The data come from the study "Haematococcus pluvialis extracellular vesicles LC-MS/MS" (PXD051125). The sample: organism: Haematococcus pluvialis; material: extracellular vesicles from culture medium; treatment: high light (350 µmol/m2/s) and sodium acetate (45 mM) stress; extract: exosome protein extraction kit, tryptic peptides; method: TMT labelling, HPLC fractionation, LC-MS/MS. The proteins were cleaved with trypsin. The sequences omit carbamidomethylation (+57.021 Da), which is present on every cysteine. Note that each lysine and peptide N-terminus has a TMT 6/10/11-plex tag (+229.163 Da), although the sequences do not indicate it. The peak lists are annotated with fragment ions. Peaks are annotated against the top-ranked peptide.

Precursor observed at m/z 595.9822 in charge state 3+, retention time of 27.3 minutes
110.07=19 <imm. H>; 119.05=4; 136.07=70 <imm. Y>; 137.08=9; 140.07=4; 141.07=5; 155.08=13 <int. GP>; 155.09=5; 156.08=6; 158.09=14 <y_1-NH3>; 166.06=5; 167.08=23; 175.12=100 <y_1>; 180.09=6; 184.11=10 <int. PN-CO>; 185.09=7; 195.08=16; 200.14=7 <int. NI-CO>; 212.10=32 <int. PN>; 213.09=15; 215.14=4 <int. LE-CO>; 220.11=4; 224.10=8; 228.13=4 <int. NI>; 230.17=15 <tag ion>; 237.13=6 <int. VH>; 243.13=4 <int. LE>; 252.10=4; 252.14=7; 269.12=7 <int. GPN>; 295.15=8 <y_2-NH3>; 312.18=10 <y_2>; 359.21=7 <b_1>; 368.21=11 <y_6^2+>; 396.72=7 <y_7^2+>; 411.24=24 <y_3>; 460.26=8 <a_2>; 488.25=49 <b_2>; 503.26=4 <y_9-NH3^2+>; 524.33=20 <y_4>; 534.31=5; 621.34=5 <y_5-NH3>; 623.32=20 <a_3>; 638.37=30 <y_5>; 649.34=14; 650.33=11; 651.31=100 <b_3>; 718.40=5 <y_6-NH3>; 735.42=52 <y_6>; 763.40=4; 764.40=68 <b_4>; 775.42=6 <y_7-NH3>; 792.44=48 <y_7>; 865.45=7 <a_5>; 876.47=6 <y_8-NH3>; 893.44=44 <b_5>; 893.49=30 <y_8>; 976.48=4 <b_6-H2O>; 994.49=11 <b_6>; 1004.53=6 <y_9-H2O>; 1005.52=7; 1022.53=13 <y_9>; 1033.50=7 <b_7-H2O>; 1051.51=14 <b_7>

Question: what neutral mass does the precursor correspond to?
Take the m/z, subtract 1.00728, multiply what remains by 3, and you get 1784.925 Da.

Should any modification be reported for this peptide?
No, none to report.

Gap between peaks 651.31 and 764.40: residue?
The distance between the peaks is 113.09, which fits the residue mass of leucine or isoleucine (L/I), 113.08.

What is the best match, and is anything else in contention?
EEYLETGPNIVHR, probability 0.99

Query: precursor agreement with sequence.
Error in ppm: -0.7 (calculated m/z 595.9826).

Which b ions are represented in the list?
b1, b2, b3, b4, b5, b6 and b7.

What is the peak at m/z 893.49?
That peak, m/z 893.49, is y_8: the last 8 residues (TGPNIVHR), charge 1+.

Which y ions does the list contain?
y1, y2, y3, y4, y5, y6, y7, y8 and y9.